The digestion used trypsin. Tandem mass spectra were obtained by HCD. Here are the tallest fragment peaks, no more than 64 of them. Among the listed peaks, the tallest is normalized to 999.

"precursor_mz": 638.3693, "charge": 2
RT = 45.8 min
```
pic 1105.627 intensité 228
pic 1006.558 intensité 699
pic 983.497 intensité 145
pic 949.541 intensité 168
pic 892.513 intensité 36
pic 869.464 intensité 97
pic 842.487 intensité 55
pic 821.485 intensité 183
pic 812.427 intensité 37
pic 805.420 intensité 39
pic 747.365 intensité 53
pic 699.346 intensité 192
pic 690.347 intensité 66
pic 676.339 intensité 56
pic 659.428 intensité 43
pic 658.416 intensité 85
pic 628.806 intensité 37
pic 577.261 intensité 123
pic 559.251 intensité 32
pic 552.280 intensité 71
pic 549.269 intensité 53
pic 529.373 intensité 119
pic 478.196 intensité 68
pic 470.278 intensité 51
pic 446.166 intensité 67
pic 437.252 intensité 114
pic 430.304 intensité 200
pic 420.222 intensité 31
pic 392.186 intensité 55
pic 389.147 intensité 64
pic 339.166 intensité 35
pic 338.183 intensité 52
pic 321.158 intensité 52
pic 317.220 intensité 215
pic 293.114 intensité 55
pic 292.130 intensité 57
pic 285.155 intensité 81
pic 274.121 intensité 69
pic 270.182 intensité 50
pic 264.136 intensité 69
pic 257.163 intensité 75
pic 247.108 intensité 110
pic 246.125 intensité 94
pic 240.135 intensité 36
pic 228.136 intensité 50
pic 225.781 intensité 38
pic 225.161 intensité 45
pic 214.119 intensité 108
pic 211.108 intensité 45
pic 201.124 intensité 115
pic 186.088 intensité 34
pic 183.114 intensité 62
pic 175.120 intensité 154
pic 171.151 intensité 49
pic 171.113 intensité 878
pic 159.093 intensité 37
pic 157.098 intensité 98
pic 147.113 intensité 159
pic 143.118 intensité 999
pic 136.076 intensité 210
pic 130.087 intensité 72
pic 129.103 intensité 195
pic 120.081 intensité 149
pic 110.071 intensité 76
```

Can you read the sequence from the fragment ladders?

Charge 2+ and m/z 638.3693 put the neutral mass of the precursor at 1274.724 Da.

Start at 19.018 (water plus a proton) and follow the y series from the C-terminus:
y1 147.113: +128.095 = K
y3 317.220: +170.107 = possibly A + V, or G + L/I
y4 430.304: +113.084 = L/I
y5 529.373: +99.069 = V
y6 658.416: +129.043 = E
y7 821.485: +163.069 = Y
y8 892.513: +71.028 = A
y9 949.541: +57.028 = G
y10 1006.558: +57.017 = G
y11 1105.627: +99.069 = V
Step from the last y ion to MH+: 170.10 = possibly A + V, or G + L/I

The b ions, taken from the N-terminus, build up from a proton (1.007):
b2 171.113: +170.106 = possibly A + V, or G + L/I
b3 270.182: +99.069 = V
b ion 747.365: +477.183 = an unread stretch

Putting the steps together: {170.106}VGGAYEVL{170.107}K. This is not a full sequence. Any L could be I.

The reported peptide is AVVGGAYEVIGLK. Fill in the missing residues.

170.106 Da is AV, whose residues add up to 170.106.
170.107 Da is GL, whose residues add up to 170.106.
Calculated mass 1274.723 Da; observed 1274.724 Da.

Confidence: very high, 99%
Fragment matches:
143.118  a2
171.113  b2
1006.558  y10
1105.627  y11
317.220  y3
136.076  imm(Y)
430.304  y4
129.103  y1-18
821.485  y7
949.541  y9
147.113  y1
529.373  y5
437.252  b6-18
214.119  int. VGG
157.098  int. VG
658.416  y6
285.155  int. VGGA
130.087  y1-17
292.130  int. GAY
293.114  int. YE
392.186  int. YEV
747.365  b8
270.182  b3
892.513  y8
186.088  int. GGA